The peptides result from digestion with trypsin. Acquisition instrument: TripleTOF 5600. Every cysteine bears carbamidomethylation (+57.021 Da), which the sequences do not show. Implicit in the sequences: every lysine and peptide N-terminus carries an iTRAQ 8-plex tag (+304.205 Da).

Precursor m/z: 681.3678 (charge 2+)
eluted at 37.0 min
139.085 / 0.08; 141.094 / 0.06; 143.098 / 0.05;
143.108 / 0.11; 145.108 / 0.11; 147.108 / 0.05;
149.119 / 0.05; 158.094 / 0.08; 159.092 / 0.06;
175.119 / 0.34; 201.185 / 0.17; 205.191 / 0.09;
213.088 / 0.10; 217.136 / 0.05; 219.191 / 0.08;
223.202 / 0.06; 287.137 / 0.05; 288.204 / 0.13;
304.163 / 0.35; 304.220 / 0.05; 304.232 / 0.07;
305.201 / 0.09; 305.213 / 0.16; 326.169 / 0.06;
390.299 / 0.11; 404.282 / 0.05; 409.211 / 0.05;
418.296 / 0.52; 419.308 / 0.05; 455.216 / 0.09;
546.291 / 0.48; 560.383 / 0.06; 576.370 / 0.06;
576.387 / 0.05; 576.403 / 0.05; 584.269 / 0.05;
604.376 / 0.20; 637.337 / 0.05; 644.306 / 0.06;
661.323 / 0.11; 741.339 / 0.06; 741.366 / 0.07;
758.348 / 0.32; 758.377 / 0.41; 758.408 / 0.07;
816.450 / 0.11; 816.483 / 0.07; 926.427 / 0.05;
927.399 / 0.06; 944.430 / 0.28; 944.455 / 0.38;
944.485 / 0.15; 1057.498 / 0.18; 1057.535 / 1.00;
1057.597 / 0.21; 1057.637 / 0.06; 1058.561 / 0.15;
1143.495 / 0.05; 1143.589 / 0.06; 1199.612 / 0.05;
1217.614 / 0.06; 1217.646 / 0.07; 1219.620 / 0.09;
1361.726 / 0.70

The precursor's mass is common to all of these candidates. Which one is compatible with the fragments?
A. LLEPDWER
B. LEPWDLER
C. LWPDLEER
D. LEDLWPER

C fits best.

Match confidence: 99%
Peak assignments: 158.094 (y1-NH3), 159.092 (W immonium), 175.119 (y1), 287.137 (y2-NH3), 304.163 (y2), 305.213 (cleaved tag), 326.169 (int(PDL)), 390.299 (a1), 418.296 (b1), 455.216 (int(PDLE)), 546.291 (y4), 576.387 (a2), 604.376 (b2), 661.323 (y5), 741.339 (y6-NH3), 758.377 (y6), 816.450 (b4), 926.427 (y7-H2O), 944.455 (y7)